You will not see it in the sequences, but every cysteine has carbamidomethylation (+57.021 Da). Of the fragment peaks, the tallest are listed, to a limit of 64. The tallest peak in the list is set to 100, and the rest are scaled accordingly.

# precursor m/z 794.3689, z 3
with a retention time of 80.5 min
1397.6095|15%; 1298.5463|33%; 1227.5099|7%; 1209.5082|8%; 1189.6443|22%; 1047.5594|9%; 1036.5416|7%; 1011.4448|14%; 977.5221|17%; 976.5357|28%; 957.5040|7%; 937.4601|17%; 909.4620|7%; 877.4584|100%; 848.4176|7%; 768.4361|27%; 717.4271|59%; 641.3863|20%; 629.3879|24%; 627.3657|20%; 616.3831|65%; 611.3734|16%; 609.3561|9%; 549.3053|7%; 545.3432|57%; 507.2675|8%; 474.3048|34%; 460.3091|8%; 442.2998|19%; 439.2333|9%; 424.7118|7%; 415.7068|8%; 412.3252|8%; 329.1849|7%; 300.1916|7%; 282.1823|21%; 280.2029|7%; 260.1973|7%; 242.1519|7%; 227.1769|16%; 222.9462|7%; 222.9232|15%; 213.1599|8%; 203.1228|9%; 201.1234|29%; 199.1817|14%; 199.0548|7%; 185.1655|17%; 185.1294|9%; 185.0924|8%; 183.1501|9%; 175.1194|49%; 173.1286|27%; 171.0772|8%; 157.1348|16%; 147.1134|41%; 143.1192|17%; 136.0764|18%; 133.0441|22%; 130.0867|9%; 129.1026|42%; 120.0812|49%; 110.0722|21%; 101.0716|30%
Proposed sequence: [Acetyl]-CMSPPISMAETSAVCTAASVIR
Assignment confidence: 90%
Formula: C97H165N27O34S4; Calculated mass: 2380.0895 Da; Error: -1.9 ppm; Intensity explained: 37%; Backbone bonds with an ion: 8 of 21; Protein: 2-hydroxyacyl-CoA lyase 1 (HACL1, Q9UJ83); Organism: Homo sapiens; Precursor neutral mass: 2380.085 Da; Residues whose order the peaks leave open: C1-S12, S19-I21
Peak assignments: 133.0441 [imm(C(cam))]; 175.1194 [y1]; 282.1823 [int SVI-H2O]; 300.1916 [int SVI]; 329.1849 [int AASV]; 439.2333 [y8^2+]; 474.3048 [y4]; 545.3432 [y5]; 616.3831 [y6]; 717.4271 [y7]; 877.4584 [y8]; 976.5357 [y9]; 1047.5594 [y10]

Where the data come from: Sampled organism(s): Homo sapiens. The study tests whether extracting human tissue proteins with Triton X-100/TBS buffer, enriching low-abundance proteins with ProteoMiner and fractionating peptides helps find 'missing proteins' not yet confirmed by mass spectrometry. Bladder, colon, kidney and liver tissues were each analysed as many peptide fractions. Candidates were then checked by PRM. Cleaved with trypsin. Acquired with HCD fragmentation.